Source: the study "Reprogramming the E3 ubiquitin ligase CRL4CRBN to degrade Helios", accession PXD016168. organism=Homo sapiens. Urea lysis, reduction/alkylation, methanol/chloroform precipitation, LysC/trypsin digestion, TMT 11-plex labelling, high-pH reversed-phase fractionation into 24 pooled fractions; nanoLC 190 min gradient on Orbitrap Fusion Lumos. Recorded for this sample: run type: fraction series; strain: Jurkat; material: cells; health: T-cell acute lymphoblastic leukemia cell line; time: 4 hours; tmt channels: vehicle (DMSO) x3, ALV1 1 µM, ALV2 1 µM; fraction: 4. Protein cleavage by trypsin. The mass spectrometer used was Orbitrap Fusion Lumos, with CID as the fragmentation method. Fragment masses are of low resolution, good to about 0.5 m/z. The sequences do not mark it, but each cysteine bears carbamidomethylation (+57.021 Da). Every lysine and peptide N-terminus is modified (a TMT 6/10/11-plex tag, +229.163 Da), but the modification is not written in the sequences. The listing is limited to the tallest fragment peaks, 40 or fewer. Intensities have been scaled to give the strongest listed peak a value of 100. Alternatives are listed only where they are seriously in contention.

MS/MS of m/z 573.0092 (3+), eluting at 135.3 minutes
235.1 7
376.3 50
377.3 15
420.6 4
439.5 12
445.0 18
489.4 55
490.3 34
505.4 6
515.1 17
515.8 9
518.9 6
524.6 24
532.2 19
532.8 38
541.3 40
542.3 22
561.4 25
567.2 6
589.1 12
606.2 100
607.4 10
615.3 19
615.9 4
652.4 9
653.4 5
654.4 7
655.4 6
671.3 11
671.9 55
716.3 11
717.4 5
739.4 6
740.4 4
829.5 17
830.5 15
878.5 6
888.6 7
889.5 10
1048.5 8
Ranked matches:
  WATQLPHIPVAVR	fairly high
Chemical formula: C78[13C]4H130N21[15N]O18; Mass error: +1.1 ppm; Share of listed intensity explained: 20%; Taxon: Homo sapiens; Precursor neutral mass: 1716.006 Da
Fragment matches: y8 2+ 445.0, b7 2+ 532.2, y5 541.3, p-H2O 3+ 567.2, b8 2+ 589.1, y11 2+ 615.9, y6 654.4, b4 716.3, b4 iso1 717.4, b5 829.5, y8 888.6